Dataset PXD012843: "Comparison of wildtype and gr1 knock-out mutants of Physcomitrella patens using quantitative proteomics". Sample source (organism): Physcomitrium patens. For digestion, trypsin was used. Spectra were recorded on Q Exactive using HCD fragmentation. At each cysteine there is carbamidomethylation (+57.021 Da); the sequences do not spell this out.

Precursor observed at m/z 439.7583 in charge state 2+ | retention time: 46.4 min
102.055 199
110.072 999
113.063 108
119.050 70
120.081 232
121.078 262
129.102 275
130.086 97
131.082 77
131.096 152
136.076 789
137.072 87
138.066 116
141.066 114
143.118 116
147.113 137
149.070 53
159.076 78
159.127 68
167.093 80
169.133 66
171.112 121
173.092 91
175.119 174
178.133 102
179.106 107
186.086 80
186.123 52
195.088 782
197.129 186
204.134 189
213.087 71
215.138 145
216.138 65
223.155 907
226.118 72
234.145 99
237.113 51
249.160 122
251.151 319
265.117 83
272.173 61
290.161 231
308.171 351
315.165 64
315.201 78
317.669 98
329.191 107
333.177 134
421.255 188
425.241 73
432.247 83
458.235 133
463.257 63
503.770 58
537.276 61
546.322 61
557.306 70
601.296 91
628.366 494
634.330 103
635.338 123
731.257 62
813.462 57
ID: HIPVVEGK
Certainty: 99%
Modifications: none; Molecular formula: C40H67N11O11; Monoisotopic mass: 877.5022 Da; Precursor error: -0.1 ppm; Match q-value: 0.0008; Organism: Physcomitrium patens; Observed mass: 877.502 Da
Fragment assignments: 147.113 is y1, 204.134 is y2, 333.177 is y3, 432.247 is y4, 628.366 is y6, 251.151 is b2, 129.102 is y1-H2O, 130.086 is y1-NH3, 186.123 is y2-H2O, 315.165 is y3-H2O, 329.191 is b6-H2O^2, 223.155 is a2, 425.241 is internal PVVE, 102.055 is imm. E, 110.072 is imm. H